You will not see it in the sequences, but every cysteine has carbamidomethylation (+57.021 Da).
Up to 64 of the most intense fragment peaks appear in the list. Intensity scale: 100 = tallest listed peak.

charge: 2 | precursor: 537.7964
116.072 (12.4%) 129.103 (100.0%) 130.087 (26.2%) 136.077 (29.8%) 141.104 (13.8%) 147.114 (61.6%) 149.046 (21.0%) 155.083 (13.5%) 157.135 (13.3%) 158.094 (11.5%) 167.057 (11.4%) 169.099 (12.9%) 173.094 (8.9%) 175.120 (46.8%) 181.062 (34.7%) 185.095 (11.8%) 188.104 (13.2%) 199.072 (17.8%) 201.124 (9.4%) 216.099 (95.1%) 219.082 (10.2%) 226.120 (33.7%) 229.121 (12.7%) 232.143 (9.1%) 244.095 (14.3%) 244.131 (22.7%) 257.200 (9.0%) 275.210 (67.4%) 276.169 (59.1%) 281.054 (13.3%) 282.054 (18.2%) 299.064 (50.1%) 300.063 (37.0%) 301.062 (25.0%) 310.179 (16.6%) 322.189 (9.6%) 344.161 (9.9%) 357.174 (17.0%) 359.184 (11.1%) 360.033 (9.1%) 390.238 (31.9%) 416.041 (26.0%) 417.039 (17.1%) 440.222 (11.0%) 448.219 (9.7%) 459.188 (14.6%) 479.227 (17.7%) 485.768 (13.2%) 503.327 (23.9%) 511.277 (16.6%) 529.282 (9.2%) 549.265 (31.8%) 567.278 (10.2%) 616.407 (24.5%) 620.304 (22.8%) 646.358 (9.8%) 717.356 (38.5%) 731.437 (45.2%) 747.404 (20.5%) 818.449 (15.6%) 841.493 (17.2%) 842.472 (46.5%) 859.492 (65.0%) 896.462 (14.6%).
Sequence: SQQDIIDKK (99%)
Molecular formula: C45H79N13O17; Theoretical neutral mass: 1073.5717 Da; Error: +6.1 ppm; Measured neutral mass: 1073.578 Da; Order not shown by the fragments: S1-Q2
Fragment ions: 147.114 y1, 275.210 y2, 390.238 y3, 503.327 y4, 616.407 y5, 731.437 y6, 859.492 y7, 216.099 b2, 344.161 b3, 459.188 b4, 129.103 y1-18, 130.087 y1-17, 257.200 y2-18, 841.493 y7-18, 842.472 y7-17, 485.768 y8-17(2+), 199.072 b2-17, 188.104 a2, 529.282 precursor-17(2+)
Probable co-eluting peptide: KHTLAETDPATGDTR, 3+, precursor 538.27. Ions: 175.120 y1, 276.169 y2, 448.219 y4, 549.265 y5, 620.304 y6, 717.356 y7

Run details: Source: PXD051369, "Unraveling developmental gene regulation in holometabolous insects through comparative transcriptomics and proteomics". Sample organism: Bombyx mori. The sample: material: whole animal; time: egg, freshly laid (white); stage: egg. Protease: trypsin. Fragment spectra were generated by HCD and measured on Orbitrap Exploris 480.